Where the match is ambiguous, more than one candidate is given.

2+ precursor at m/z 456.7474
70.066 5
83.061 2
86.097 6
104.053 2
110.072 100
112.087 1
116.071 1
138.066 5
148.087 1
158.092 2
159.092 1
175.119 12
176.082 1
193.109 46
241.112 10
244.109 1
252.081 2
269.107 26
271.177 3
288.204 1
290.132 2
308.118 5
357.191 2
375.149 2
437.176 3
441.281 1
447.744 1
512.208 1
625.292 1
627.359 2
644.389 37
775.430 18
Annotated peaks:
- y1 +R, 175.119
- y2 +L, 288.204
- y5 +WGL, 644.389
- y6 +M, 775.430
- b2 +HM, 269.107
- b4 +WG, 512.208
- b5 +L, 625.292
- y1-NH3, 158.092
- y2-NH3, 271.177
- y4-NH3, 441.281
- y5-NH3, 627.359
- b3-H2O, 437.176
- a2, 241.112
- p-H2O^2, 447.744
- internal-WG, 244.109
- internal-WGL, 357.191
- internal-MWG, 375.149
- immonium L/I, 86.097
- immonium M, 104.053
- immonium H, 110.072
- immonium R-NH3, 112.087
- immonium W, 159.092
Possible sequences:
1. HMWGLLR: 0.99
Modifications: none
Formula: C42H65N13O8S
Matched intensity: 77%
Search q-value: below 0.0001
Precursor neutral mass: 911.480 Da
Stretches of unproven order: W3-G4

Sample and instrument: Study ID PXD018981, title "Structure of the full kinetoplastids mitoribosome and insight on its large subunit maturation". The study's record names Leishmania tarentolae and Trypanosoma cruzi cruzi. Enzyme: trypsin. The experiment used Q Exactive as its mass spectrometer.